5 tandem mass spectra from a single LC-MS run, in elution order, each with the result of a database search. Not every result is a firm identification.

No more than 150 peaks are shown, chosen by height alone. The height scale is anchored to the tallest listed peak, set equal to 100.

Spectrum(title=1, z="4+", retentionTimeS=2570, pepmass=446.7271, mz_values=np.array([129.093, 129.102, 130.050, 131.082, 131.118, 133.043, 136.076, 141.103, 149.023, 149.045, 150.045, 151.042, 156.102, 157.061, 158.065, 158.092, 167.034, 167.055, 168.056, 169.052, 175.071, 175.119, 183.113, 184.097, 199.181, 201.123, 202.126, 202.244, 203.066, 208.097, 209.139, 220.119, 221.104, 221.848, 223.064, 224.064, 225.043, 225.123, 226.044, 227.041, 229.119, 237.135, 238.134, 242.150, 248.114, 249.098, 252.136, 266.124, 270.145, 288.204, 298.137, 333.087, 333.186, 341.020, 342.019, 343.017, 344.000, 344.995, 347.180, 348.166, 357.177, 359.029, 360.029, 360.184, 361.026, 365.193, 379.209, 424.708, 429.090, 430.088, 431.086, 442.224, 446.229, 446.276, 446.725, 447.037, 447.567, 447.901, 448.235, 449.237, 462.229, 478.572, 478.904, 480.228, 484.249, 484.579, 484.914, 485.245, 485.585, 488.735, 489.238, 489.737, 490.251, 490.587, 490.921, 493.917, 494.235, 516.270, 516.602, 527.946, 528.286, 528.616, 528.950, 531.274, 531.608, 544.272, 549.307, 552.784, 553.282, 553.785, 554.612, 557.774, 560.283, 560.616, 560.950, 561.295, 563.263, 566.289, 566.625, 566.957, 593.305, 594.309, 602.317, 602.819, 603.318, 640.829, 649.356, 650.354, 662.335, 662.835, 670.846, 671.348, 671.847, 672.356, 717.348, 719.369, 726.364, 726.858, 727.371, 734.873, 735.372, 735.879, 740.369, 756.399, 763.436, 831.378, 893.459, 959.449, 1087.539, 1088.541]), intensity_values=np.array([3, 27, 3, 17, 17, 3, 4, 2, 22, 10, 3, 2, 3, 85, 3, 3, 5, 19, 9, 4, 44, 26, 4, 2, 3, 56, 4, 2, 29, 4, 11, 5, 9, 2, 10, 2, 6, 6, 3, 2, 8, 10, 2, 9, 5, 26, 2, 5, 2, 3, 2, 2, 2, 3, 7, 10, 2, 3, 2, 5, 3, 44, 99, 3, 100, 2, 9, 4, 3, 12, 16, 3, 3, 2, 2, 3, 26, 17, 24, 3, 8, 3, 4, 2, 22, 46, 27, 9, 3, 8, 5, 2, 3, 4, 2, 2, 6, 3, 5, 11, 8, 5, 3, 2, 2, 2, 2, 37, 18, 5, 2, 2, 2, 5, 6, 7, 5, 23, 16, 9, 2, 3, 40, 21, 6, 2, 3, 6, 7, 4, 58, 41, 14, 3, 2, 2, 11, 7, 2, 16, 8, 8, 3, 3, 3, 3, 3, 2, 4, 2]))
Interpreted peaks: 175.119 y1 +R, 288.204 y2 +I, 563.263 y4 +DC[Carbamidomethyl], 719.369 y5 +R, 360.184 y5++, 424.708 y6++ +E, 488.735 y7++ +Q, 552.784 y8++ +K, 602.317 y9++ +V, 670.846 y10++ +H, 734.873 y11++ +Q, 490.251 y11+++, 527.946 y12+++ +I, 566.289 y13+++ +D, 203.066 b2 +SD, 270.145 b7+++, 158.092 y1-NH3, 831.378 y6-NH3, 959.449 y7-NH3, 480.228 y7-NH3++, 1087.539 y8-NH3, 544.272 y8-NH3++, 593.305 y9-H2O++, 726.364 y11-NH3++, 298.137 b3-H2O, 175.071 a2, 442.224 p-H2O++++, 446.725 p++++, 357.177 internal-DIQ, 365.193 internal-QHV, 379.209 internal-IQH, 494.235 internal-DIQH, 133.043 imm(C(cam)), 489.238 y7++ 13C, 489.737 y7++ 13C2, 490.587 y11+++ 13C, 490.921 y11+++ 13C2, 528.286 y12+++ 13C, 528.616 y12+++ 13C2, 528.950 y12+++ 13C3, 553.282 y8++ 13C, 553.785 y8++ 13C2, 566.625 y13+++ 13C, 566.957 y13+++ 13C2, 602.819 y9++ 13C, 603.318 y9++ 13C2, 671.348 y10++ 13C, 671.847 y10++ 13C2, 735.372 y11++ 13C, 735.879 y11++ 13C2, 1088.541 y8-NH3 13C
Rank 1: SDIQHVKQERDC[Carbamidomethyl]IR
Assignment confidence: high, 99%
Competing matches: none

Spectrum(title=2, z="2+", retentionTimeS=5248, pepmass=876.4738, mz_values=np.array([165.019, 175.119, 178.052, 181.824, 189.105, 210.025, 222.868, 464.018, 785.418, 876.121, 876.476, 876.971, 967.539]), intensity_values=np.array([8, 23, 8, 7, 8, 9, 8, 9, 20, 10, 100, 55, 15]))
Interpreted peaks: 175.119 y1 +R, 967.539 y9, 785.418 b7, 876.476 p++, 876.971 p++ 13C
Rank 1: ARELLSDAATLEAVHR
Assignment confidence: low, 60%
Competing matches: anything else [low, 40%]

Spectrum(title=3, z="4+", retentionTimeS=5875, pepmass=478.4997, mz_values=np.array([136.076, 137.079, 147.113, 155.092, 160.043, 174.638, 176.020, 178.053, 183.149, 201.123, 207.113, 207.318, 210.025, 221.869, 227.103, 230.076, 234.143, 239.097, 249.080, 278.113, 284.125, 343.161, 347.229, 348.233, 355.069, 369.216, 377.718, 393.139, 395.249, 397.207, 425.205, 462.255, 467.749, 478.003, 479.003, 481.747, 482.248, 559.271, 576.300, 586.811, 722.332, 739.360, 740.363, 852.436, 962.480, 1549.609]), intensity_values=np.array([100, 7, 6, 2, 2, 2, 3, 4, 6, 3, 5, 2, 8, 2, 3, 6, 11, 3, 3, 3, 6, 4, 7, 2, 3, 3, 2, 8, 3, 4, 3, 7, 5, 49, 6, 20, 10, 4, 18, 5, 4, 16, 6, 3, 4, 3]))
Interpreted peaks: 147.113 y1 +K, 234.143 y2 +S, 347.229 y3 +L, 462.255 y4 +D, 576.300 y5 +N, 739.360 y6 +Y, 852.436 y7 +L, 425.205 b7++, 962.480 b8 +L, 481.747 b8++, 586.811 b10++ +PL, 559.271 y5-NH3, 722.332 y6-NH3, 201.123 internal-LS, 227.103 internal-PE, 230.076 internal-ND, 278.113 internal-YN, 284.125 internal-PEG, 343.161 internal-NDL, 393.139 internal-YND, 397.207 internal-PEGL, 136.076 imm(Y), 137.079 imm(Y) 13C, 348.233 y3 13C, 482.248 b8++ 13C, 740.363 y6 13C
Rank 1: HKYHPEGLPLYNDLSK
Assignment confidence: high, 99%
Competing matches: none

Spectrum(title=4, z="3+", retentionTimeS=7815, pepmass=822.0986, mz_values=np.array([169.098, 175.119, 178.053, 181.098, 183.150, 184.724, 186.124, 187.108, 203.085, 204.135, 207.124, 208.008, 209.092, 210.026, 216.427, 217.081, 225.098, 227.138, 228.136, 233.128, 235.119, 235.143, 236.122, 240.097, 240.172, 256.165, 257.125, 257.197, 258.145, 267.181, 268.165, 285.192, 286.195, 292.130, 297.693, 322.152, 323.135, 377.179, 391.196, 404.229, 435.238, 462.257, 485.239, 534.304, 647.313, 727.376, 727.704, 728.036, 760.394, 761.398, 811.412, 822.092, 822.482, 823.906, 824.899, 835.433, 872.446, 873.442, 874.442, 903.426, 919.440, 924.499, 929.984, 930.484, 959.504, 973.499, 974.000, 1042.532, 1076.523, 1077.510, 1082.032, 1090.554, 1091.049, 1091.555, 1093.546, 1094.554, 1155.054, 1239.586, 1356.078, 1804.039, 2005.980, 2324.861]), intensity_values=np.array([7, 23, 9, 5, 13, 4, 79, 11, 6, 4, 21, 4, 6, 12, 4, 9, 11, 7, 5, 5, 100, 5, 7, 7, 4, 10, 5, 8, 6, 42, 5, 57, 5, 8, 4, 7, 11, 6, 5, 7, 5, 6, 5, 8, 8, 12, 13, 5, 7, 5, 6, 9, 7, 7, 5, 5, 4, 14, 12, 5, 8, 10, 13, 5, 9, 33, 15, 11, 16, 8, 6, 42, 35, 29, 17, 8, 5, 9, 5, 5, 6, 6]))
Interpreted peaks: 175.119 y1 +R, 462.257 y3 +MR, 1093.546 y8, 823.906 y12++, 873.442 y13++ +V, 929.984 y14++ +L, 973.499 y15++ +S, 1090.554 y17++ +PH, 727.376 y17+++, 760.394 y18+++ +V, 186.124 b2 +GK, 285.192 b3 +V, 1076.523 y8-NH3, 1239.586 y9-NH3, 1082.032 y17-NH3++, 169.098 b2-NH3, 267.181 b3-H2O, 268.165 b3-NH3, 257.197 a3, 207.124 internal-PH-CO, 225.098 internal-HS, 228.136 internal-NI, 235.119 internal-PH, 322.152 internal-PHS, 391.196 internal-YNI, 435.238 internal-PHSL, 534.304 internal-PHSLV, 236.122 internal-PH 13C, 286.195 b3 13C, 727.704 y17+++ 13C, 728.036 y17+++ 13C2, 930.484 y14++ 13C, 974.000 y15++ 13C, 1091.049 y17++ 13C, 1091.555 y17++ 13C2, 1094.554 y8 13C
Rank 1: GKVPHSLVYNIYPYLEEMRR
Assignment confidence: fairly high, 90%
Competing matches: none

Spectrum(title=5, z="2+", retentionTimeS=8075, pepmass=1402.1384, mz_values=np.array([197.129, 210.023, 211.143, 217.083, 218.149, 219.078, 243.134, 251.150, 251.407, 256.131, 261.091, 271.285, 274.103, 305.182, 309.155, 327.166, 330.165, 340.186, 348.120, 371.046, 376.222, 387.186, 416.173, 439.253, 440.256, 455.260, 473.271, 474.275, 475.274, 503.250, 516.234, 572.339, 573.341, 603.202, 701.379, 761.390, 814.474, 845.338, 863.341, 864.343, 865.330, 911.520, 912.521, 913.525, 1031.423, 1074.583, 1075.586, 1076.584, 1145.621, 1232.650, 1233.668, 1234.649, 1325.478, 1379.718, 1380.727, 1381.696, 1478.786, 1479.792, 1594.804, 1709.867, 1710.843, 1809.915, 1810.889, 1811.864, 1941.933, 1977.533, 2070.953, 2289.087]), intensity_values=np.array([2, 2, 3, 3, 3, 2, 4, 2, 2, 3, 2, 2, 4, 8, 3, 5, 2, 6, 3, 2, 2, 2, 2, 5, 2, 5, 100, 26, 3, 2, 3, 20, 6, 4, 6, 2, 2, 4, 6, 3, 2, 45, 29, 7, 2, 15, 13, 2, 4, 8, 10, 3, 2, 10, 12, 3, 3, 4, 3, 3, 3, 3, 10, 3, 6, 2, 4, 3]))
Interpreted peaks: 218.149 y2 +AK, 305.182 y3 +S, 376.222 y4 +A, 473.271 y5 +P, 572.339 y6 +V, 701.379 y7 +E, 814.474 y8 +L, 911.520 y9 +P, 1074.583 y10 +Y, 1145.621 y11 +A, 1232.650 y12 +S, 1379.718 y13 +F, 1478.786 y14 +V, 243.134 b2 +LE, 330.165 b3 +S, 387.186 b4 +G, 516.234 b5 +E, 863.341 b8 +SME, 1325.478 b12, 455.260 y5-H2O, 845.338 b8-H2O, 197.129 internal-VP, 211.143 internal-PL, 217.083 internal-ES, 219.078 internal-SM, 256.131 internal-PAS, 261.091 internal-ME, 274.103 internal-ESG, 327.166 internal-PASA, 340.186 internal-PLE, 348.120 internal-ESM, 439.253 internal-PLEV, 503.250 internal-YPLE, 440.256 internal-PLEV 13C, 474.275 y5 13C, 573.341 y6 13C, 864.343 b8 13C, 912.521 y9 13C, 913.525 y9 13C2, 1075.586 y10 13C, 1076.584 y10 13C2, 1380.727 y13 13C, 1479.792 y14 13C
Rank 1: LESGESMEMTDDVFSAYPLEVPASAK
Assignment confidence: high, 99%
Competing matches: none

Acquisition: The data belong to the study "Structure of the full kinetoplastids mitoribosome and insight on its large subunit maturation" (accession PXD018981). Organisms in this study: Leishmania tarentolae and Trypanosoma cruzi cruzi. The digestion used trypsin. Note that the instrument was Q Exactive.